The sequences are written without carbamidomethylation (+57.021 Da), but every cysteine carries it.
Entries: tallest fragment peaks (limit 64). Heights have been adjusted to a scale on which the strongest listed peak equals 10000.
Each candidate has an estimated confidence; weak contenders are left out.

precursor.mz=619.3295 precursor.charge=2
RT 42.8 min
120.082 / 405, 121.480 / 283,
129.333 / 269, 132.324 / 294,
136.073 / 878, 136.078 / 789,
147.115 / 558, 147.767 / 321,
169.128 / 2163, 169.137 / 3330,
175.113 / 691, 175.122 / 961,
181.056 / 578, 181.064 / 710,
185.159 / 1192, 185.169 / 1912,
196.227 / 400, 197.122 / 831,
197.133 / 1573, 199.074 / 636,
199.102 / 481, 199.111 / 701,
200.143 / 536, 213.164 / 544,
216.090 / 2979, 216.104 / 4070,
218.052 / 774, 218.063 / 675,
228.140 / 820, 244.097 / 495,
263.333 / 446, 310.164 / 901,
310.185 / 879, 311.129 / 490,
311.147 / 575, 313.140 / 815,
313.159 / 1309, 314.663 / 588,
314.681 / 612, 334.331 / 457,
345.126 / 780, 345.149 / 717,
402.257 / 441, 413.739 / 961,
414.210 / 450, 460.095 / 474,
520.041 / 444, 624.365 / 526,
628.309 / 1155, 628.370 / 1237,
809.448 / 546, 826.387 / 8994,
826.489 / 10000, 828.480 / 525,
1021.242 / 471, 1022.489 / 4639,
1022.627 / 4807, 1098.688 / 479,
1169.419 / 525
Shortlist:
1. SQPVPTPEINR (high)
Modifications: none
Formula: C53H88N16O18
Theoretical neutral mass: 1236.6463 Da
Bond coverage: 6 of 10
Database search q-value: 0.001
Order taken from the database: S1-Q2, P5-T6, P7-E8, I9-N10
Assignments:
| m/z | ion |
|---|---|
| 175.122 | y1 |
| 199.074 | b2-NH3 |
| 216.104 | b2 |
| 313.159 | b3 |
| 314.681 | y5++ |
| 402.257 | y3 |
| 413.739 | y7++ |
| 809.448 | y7-NH3 |

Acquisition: Proteins were subjected to digestion with trypsin. Data were collected on Orbitrap Fusion Lumos.